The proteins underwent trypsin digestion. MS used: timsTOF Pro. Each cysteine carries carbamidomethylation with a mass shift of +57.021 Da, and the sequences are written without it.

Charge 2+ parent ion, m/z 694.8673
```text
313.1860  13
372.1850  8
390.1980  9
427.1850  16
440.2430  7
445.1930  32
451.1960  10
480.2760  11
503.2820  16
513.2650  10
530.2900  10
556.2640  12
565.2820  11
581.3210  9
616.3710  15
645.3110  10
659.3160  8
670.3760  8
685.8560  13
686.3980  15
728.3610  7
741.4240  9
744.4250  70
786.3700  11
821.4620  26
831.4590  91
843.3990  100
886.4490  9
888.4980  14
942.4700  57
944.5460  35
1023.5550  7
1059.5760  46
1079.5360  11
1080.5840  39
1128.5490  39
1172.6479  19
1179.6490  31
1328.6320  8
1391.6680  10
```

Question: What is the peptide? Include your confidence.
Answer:
  TDLN(deam)LSGALIQDK, 99%

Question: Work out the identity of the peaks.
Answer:
- 831.46: y8
- 744.43: y7
- 1059.58: y10
- 944.55: y9
- 445.19: b4
- 1172.65: y11
- 503.28: y4
- 427.19: b4-H2O
- 616.37: y5
- 685.86: prec-H2O(2+)
- 645.31: b6
- 530.29: y10(2+)
- 390.20: y3
- 886.45: b9
- 670.38: y6-NH3
- 372.19: y3-H2O

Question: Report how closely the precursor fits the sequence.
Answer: Theoretical m/z = 694.8670, thus error = +0.4 ppm.

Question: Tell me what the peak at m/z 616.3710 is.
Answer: Peak m/z 616.3710 -> y5: the last 5 residues (LIQDK), charge 1+.

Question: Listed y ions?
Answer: y3, y4, y5, y7, y8, y9, y10 and y11.